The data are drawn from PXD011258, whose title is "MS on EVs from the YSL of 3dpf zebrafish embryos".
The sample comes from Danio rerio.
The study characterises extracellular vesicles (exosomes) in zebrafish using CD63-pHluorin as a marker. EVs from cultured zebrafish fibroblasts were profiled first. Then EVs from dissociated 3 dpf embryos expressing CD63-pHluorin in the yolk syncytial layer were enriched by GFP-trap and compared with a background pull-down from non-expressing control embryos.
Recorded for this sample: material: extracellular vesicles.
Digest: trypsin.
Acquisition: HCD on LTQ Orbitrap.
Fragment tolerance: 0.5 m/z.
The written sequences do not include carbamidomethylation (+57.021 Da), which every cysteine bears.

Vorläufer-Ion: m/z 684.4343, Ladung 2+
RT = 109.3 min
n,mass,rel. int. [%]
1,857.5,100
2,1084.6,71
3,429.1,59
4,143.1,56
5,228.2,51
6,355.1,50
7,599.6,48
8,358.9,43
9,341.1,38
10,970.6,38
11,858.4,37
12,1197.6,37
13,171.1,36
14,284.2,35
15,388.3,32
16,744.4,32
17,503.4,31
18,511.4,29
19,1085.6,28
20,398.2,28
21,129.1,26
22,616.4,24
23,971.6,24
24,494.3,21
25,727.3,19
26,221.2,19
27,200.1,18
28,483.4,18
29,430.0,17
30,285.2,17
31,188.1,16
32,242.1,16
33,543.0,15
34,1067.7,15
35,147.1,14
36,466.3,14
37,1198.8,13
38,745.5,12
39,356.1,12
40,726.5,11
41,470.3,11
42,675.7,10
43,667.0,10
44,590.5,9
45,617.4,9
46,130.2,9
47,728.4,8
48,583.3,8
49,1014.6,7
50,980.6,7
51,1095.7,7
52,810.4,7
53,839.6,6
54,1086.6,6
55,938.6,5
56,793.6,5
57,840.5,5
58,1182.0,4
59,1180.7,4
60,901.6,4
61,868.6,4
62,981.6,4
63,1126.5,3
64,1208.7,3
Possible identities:
- GILNILQLN[Deamidated]LKK | confident, 99%
Mods: deamidation on N9
Elemental formula: C63H114N16O17
Theoretical neutral mass: 1366.8548 Da
Precursor mass error: -0.5 ppm
Bond coverage: 9 of 11
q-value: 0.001
Residues the ladder does not order: G1-I2, L10-K11
Marked peaks:
  129.1 y1-H2O
  143.1 a2
  147.1 y1
  171.1 b2
  284.2 b3
  388.3 y3
  398.2 b4
  429.1 y7^2+
  483.4 a5
  494.3 b5-NH3
  503.4 y4
  511.4 b5
  543.0 y9^2+
  599.6 y10^2+
  616.4 y5
  617.4 y5 13C
  675.7 precursor-H2O^2+
  727.3 y6-NH3
  728.4 y6-NH3 13C
  744.4 y6
  745.5 y6 13C
  839.6 y7-H2O
  857.5 y7
  858.4 y7 13C
  970.6 y8
  971.6 y8 13C
  980.6 b9
  981.6 b9 13C
  1067.7 y9-NH3
  1084.6 y9
  1085.6 y9 13C
  1180.7 y10-NH3
  1197.6 y10
  1198.8 y10 13C